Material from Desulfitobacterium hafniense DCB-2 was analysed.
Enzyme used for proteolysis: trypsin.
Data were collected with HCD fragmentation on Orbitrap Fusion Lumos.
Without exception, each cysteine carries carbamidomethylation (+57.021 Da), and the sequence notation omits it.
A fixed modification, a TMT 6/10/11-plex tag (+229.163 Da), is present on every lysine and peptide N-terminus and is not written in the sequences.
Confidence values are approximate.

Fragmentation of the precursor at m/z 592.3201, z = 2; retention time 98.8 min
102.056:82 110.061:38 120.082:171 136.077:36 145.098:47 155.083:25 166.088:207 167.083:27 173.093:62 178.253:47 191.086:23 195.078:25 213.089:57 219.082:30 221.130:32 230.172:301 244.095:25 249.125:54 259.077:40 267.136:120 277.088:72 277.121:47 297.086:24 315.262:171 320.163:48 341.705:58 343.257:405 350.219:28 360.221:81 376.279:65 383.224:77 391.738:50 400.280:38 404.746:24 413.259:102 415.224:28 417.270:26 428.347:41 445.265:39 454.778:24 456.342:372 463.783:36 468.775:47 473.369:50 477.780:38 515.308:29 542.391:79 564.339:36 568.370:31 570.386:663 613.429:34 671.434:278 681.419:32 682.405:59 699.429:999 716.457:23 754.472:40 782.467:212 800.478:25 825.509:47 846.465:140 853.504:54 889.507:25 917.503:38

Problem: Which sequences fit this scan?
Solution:
  ILNEM[+15.9949]ATF 99%

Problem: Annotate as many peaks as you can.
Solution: 102.06 [imm(E)], 120.08 [imm(F)], 145.10 [internal AT-28], 155.08 [internal AT-18], 166.09 [y1], 173.09 [internal AT], 191.09 [internal M[+15.9949]A-28], 219.08 [internal M[+15.9949]A], 230.17 [intact tag], 244.10 [internal NE], 249.13 [y2-18], 259.08 [internal EM[+15.9949]-18], 267.14 [y2], 277.09 [internal EM[+15.9949]], 315.26 [a1], 320.16 [y3-18], 343.26 [b1], 428.35 [a2], 456.34 [b2], 542.39 [a3], 570.39 [b3], 671.43 [a4], 681.42 [b4-18], 682.41 [b4-17], 699.43 [b4], 782.47 [b5-64], 846.47 [b5], 853.50 [b6-64], 889.51 [a6], 917.50 [b6]

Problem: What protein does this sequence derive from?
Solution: Nicotinate-nucleotide--dimethylbenzimidazole phosphoribosyltransferase (cobT, B8G2F3), residues 352 to 359.

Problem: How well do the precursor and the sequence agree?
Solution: m/z (calc) = 592.3152; error = +8.4 ppm.

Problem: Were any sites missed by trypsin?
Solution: Missed sites: 0.

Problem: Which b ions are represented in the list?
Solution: b1, b2, b3, b4, b5 and b6.